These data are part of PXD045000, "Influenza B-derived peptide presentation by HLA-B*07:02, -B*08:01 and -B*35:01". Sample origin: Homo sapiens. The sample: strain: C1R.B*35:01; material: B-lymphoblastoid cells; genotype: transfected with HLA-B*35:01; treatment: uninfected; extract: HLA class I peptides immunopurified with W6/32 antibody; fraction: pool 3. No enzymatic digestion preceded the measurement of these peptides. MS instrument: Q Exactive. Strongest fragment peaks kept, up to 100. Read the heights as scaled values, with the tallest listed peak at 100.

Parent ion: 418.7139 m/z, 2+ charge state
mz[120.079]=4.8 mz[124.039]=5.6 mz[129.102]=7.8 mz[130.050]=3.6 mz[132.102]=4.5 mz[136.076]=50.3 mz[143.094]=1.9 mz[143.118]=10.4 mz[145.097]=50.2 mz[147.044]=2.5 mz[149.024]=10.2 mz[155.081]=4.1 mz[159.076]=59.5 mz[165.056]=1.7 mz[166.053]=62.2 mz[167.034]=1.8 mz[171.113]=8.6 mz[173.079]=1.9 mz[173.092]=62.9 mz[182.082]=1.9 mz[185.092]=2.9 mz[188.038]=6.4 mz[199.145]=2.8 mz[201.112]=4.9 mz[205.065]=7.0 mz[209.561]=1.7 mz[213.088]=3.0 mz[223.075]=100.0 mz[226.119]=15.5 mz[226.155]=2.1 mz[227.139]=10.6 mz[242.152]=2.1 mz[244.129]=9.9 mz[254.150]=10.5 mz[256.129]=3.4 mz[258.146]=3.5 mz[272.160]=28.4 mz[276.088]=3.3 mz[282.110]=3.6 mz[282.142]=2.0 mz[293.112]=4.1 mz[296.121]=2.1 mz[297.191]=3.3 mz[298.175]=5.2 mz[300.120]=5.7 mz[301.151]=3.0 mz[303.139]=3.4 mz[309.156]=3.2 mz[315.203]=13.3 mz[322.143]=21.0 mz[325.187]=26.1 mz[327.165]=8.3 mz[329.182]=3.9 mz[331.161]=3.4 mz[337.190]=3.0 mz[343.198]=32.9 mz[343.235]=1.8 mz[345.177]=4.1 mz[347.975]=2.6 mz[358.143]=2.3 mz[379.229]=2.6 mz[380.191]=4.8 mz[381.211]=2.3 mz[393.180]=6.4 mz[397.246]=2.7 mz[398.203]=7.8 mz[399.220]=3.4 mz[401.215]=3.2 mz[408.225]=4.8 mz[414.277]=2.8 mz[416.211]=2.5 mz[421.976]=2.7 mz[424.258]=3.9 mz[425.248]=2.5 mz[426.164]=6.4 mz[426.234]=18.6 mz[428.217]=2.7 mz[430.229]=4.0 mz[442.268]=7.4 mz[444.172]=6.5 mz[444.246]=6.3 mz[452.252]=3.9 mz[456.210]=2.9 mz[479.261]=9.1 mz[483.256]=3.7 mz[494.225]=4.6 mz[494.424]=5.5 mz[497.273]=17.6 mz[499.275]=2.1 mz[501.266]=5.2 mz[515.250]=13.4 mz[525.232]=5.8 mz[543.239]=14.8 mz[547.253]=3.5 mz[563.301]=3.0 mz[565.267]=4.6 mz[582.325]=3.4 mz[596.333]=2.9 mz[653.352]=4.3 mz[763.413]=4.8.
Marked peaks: y1 (166.053), y2 (223.075), y3 (322.143), y4 (393.180), y5 (494.225), y6 (565.267), b2 (173.092), b3 (272.160), b4 (343.198), b5 (444.246), y2-CH4SO (159.076), y2-H2O (205.065), y3-CH4SO (258.146), y4-CH4SO (329.182), y5-CH4SO (430.229), y6-CH4SO (501.266), y6-H2O (547.253), b2-H2O (155.081), b3-H2O (254.150), b4-H2O (325.187), b5-H2O (426.234), b6-H2O (497.273), a2 (145.097), a4 (315.203), int. AV-CO (143.118), int. AV (171.113), int. ATA-H2O (226.119), int. AVA (242.152), int. ATA (244.129)
Assignment: TAVATAVGM(ox) (almost certain)
Molecular formula: C34H61N9O13S
Mass error: +2.7 ppm
Explained intensity: 63%
Bonds covered: 7 of 8
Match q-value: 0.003
Protein's organism: Homo sapiens
Neutral mass: 835.413 Da
Residues whose order the peaks leave open: T1-A2